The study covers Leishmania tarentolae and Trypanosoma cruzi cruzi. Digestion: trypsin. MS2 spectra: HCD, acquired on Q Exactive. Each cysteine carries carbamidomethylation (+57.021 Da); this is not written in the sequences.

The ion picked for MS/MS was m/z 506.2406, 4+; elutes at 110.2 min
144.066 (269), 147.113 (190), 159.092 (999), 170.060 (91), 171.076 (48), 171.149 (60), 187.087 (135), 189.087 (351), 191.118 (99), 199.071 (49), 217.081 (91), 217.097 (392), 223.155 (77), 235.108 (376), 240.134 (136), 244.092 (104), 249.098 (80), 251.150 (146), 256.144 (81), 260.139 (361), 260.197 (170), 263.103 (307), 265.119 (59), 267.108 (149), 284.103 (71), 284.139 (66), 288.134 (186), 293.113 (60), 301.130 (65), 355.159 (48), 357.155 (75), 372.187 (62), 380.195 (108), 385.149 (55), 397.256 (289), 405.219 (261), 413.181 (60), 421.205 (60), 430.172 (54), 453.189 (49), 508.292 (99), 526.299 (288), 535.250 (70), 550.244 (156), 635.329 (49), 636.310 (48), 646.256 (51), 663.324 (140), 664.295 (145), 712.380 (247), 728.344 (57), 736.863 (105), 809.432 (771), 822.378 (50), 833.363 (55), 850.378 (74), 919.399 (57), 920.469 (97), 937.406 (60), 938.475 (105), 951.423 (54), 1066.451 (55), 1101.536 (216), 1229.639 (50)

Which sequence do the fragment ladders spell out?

For precursor m/z 506.2406 and charge 4+: neutral mass 2020.933 Da.

The y series is read from the C-terminus and starts from water plus a proton (19.018):
y1 147.113: +128.095 = K
y2 260.197: +113.084 = L/I
y3 397.256: +137.059 = H
y4 526.299: +129.043 = E
y5 712.380: +186.081 = W
y6 809.432: +97.052 = P
y7 938.475: +129.043 = E
y8 1101.536: +163.061 = Y
y9 1229.639: +128.103 = K
How far from the last y ion to MH+? 792.30 = a gap of unknown composition

Combined: (792.30 Da)KYEPWEHLK. These steps give only the mass of each gap. Each L may be isoleucine.

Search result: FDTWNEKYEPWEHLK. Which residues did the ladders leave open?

792.30 = FDTWNE (calculated 792.308)
The peptide's calculated mass is 2020.932 Da.

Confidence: firm
Peak assignments: 147.113 -> y1; 159.092 -> imm. W; 189.087 -> internal-DT-CO; 199.071 -> internal-DT-H2O; 217.081 -> internal-DT; 223.155 -> internal-HL-CO; 235.108 -> a2; 244.092 -> internal-NE; 249.098 -> internal-EH-H2O; 251.150 -> internal-HL; 256.144 -> internal-PW-CO; 260.139 -> internal-TW-CO; 260.197 -> y2; 263.103 -> b2; 265.119 -> internal-YE-CO; 267.108 -> internal-EH; 284.139 -> internal-PW; 288.134 -> internal-TW; 293.113 -> internal-YE; 301.130 -> internal-WN; 372.187 -> internal-NEK; 380.195 -> internal-EHL; 397.256 -> y3; 405.219 -> y6²⁺; 413.181 -> internal-EPW; 421.205 -> internal-EKY; 430.172 -> internal-WNE; 453.189 -> internal-WEH; 508.292 -> y4-H2O; 526.299 -> y4; 535.250 -> internal-NEKY; 550.244 -> internal-PWEH; 663.324 -> internal-PWEHL; 712.380 -> y5; 728.344 -> y11-NH3²⁺; 736.863 -> y11²⁺; 809.432 -> y6; 920.469 -> y7-H2O; 938.475 -> y7; 1101.536 -> y8; 1229.639 -> y9